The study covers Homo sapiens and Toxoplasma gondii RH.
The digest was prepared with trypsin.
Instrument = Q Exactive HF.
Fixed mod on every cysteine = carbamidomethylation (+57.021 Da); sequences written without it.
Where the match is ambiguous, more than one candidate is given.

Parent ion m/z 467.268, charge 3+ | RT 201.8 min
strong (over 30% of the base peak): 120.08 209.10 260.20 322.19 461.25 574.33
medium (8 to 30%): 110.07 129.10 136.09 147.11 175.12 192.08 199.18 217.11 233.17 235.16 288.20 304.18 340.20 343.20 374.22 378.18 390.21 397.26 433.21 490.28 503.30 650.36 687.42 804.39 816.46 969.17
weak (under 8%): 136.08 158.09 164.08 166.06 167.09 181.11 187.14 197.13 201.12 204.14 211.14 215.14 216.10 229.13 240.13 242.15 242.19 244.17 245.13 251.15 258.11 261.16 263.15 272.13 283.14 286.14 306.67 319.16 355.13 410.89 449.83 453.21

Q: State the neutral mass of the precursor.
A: The calculation (m/z − 1.00728) × 3 returns 1398.782 Da.

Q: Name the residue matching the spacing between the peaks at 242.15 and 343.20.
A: They sit 101.05 apart, and that matches threonine (T) (residue mass 101.05).

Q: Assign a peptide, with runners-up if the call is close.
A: AAVTLQEIISGAAR
ID confidence: 0.99
Close rivals: nothing close

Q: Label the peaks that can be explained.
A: y5 = 461.25, y6 = 574.33, y7 = 687.42, y8 = 816.46, y1 = 175.12, y4 = 374.22, b4 = 343.20, b3 = 242.15, y1-NH3 = 158.09, int SGA = 216.10, y2-NH3 = 229.13

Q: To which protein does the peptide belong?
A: Transmembrane protein (BN1205_083240, B9QE07, Toxoplasma gondii), residues 317 to 330.

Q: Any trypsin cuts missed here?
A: No, none.

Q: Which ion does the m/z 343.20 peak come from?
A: That peak, m/z 343.20, is b4: the first 4 residues (AAVT), charge 1+.